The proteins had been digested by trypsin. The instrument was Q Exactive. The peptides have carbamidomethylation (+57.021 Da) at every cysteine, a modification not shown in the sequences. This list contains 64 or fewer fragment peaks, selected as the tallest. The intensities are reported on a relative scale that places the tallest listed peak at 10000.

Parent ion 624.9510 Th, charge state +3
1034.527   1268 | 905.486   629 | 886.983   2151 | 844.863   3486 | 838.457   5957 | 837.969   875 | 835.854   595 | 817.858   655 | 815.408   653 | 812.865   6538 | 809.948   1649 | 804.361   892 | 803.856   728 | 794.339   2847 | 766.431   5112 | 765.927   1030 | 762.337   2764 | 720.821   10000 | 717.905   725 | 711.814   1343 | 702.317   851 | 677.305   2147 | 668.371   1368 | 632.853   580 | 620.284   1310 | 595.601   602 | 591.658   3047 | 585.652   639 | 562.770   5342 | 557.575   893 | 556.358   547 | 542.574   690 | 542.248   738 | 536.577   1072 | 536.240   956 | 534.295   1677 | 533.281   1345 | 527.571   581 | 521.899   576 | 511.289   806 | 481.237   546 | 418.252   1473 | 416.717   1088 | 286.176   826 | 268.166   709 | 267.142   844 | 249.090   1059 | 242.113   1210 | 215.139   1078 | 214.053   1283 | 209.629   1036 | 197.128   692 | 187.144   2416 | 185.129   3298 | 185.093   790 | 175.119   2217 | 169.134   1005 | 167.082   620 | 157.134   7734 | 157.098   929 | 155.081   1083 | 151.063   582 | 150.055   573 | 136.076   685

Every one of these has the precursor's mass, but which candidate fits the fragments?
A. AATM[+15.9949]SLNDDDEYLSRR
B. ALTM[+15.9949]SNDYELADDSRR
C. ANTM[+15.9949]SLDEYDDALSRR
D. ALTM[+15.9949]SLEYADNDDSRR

Which one? B, ALTM[+15.9949]SNDYELADDSRR. Matches (b and y ions) = 3 for A, 15 for B, 6 for C and 12 for D.

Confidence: 99%
Peak assignments: 136.08 imm(Y) | 157.13 a2 | 175.12 y1 | 185.13 b2 | 187.14 internal LT-28 | 197.13 internal LT-18 | 209.63 y3^2+ | 215.14 internal LT | 249.09 internal TM[+15.9949] | 267.14 y4^2+ | 268.17 b3-18 | 286.18 b3 | 416.72 y7^2+ | 418.25 y3 | 481.24 y8^2+ | 533.28 y4 | 562.77 y9^2+ | 620.28 y10^2+ | 677.31 y11^2+ | 702.32 y6-17 | 711.81 y12-18^2+ | 720.82 y12^2+ | 762.34 y13-64^2+ | 794.34 y13^2+ | 812.87 y14-64^2+ | 815.41 y7-17 | 835.85 y14-18^2+ | 844.86 y14^2+